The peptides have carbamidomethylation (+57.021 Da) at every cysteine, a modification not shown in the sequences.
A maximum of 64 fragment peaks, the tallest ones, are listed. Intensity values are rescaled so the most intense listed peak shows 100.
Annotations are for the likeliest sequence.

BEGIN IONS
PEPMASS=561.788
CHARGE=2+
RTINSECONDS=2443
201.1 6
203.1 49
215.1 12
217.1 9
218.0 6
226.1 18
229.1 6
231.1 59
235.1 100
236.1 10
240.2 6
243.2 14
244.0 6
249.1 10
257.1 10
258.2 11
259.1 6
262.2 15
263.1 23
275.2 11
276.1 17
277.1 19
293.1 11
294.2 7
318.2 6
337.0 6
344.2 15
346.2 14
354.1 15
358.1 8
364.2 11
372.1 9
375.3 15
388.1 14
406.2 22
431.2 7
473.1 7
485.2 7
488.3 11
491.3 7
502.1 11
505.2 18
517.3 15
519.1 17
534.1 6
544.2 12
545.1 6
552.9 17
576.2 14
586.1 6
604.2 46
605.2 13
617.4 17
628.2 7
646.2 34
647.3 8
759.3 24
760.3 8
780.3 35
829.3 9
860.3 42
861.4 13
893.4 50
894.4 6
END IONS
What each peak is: y2 +QK 275.2, y3 +L 388.1, y4 +E 517.3, y5 +E 646.2, y6 +L 759.3, y7 +T 860.3, b2 +DF 263.1, b3 +T 364.2, y2-H2O 257.1, y5-H2O 628.2, a2 235.1, p-H2O 2+ 552.9, y5 isotope 647.3, y6 isotope 760.3, y7 isotope 861.4
Best match: DFTLEELQK
Estimated probability: 0.99
Close rivals: none
Elemental formula: C50H79N11O18 | Calculated mass: 1121.5605 Da | Share of listed intensity explained: 32% | Backbone bonds with an ion: 6 of 8 | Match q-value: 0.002 | Protein match: Putative glycerophosphodiester phosphodiesterase YhdW (yhdW, O07592) | Species: Bacillus subtilis | Neutral mass: 1121.561 Da | Residues the ladder does not order: D1-F2, Q8-K9

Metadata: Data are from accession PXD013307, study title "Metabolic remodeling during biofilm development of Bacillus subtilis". Sample organism: Bacillus subtilis subsp. subtilis NCIB 3610 = ATCC 6051 = DSM 10. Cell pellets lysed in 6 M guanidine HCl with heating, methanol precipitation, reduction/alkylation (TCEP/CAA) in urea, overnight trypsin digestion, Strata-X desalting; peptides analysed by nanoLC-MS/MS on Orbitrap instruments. Sample conditions: strain: NCIB 3610; material: pellicle biofilm cells; time: 32 h. Proteins were proteolysed with trypsin. Peptides were fragmented with HCD. Low-resolution MS/MS; allow 0.5 m/z on fragment masses.